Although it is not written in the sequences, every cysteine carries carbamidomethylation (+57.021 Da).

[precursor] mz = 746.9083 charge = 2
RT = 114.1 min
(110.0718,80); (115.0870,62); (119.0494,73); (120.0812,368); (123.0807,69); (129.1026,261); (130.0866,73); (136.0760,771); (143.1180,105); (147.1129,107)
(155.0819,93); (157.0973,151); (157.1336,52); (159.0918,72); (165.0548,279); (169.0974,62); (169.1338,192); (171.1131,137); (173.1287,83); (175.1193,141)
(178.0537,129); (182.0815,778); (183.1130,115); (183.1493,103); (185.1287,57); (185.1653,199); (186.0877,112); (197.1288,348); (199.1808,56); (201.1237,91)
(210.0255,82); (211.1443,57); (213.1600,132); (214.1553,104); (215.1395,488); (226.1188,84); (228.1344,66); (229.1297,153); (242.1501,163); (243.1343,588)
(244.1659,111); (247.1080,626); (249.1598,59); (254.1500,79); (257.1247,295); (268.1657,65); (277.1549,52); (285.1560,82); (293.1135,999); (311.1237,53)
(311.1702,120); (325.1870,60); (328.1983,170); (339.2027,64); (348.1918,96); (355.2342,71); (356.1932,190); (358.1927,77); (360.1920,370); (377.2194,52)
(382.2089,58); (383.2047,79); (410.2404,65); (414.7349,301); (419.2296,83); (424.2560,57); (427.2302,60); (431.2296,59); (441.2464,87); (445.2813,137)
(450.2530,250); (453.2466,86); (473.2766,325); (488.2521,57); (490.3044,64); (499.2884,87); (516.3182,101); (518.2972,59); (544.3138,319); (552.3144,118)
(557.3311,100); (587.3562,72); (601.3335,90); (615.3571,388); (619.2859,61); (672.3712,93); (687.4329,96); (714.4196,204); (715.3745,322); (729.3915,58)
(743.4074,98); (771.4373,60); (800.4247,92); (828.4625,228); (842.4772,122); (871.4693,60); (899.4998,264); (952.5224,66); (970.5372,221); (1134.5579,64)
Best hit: VGAGAPVYLAAVLEY, almost certain
PTMs: none | Chemical formula: C71H109N15O20 | Precursor error: +3.2 ppm | Matched intensity: 43% | Neutral mass: 1491.802 Da | Stretches of unproven order: V1-G2, V12-L13
Assignments:
129.1026 a2
136.0760 imm(Y)
157.0973 b2
182.0815 y1
186.0877 int GAG
226.1188 int GAP
228.1344 b3
242.1501 int AAV
257.1247 int GAGA
268.1657 int APV
285.1560 b4
293.1135 y2-H2O
311.1237 y2
325.1870 int GAPV
328.1983 a5
348.1918 int YLA
355.2342 int LAAV
356.1932 b5
360.1920 int PVY
419.2296 int YLAA
431.2296 int APVY
453.2466 b6
473.2766 int PVYL
544.3138 int PVYLA
552.3144 b7
715.3745 b8
828.4625 b9
899.4998 b10
952.5224 b11-H2O
970.5372 b11

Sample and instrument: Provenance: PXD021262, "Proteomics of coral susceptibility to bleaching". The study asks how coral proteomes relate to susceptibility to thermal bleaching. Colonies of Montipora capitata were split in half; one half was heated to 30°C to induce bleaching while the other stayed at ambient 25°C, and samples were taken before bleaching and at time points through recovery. The sample: organism: Montipora capitata; material: coral tissue and skeletal matrix. Peptides were generated by digestion with trypsin. Mass spectrometer Q Exactive, fragmentation HCD.